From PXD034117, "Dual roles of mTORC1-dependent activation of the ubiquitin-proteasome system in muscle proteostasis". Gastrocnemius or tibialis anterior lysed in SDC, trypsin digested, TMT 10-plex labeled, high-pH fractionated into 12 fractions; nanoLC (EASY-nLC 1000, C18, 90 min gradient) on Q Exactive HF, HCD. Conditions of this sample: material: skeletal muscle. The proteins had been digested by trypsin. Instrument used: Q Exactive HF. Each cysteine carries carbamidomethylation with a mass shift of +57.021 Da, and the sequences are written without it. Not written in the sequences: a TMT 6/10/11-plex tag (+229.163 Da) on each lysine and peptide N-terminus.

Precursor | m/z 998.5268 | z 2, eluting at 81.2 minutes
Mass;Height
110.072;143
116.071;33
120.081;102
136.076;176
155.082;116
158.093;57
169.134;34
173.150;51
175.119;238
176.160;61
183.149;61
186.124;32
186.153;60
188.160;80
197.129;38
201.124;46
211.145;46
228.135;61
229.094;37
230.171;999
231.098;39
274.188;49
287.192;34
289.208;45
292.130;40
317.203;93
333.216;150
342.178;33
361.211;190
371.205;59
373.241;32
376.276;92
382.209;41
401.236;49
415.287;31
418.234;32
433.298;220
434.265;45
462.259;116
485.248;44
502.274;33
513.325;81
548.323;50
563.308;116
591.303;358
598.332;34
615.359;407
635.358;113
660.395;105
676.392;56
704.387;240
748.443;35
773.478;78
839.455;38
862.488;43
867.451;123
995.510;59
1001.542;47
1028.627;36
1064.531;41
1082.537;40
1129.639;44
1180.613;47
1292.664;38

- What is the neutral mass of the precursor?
  Taking the proton mass 1.00728 off the m/z and then multiplying by 2 gives 1995.039 Da.

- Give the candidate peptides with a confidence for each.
  MTELYQSLADLNNVR - 99%

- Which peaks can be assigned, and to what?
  [(136.076, "immonium Y"), (158.093, "y1-17"), (175.119, "y1"), (201.124, "internal SL"), (228.135, "internal LN"), (229.094, "internal NN"), (230.171, "whole tag"), (231.098, "internal TE"), (274.188, "y2"), (292.130, "internal YQ"), (333.216, "a1"), (342.178, "internal LNN"), (361.211, "b1"), (371.205, "y3-17"), (434.265, "a2"), (462.259, "b2"), (485.248, "y4-17"), (502.274, "y4"), (563.308, "a3"), (591.303, "b3"), (598.332, "y5-17"), (615.359, "y5"), (676.392, "a4"), (704.387, "b4"), (839.455, "a5"), (867.451, "b5"), (995.510, "b6"), (1001.542, "y9"), (1064.531, "b7-18"), (1082.537, "b7"), (1292.664, "y11")]

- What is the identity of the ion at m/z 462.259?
  Assignment for m/z 462.259: b2, i.e. the first 2 residues (MT), charge 1+.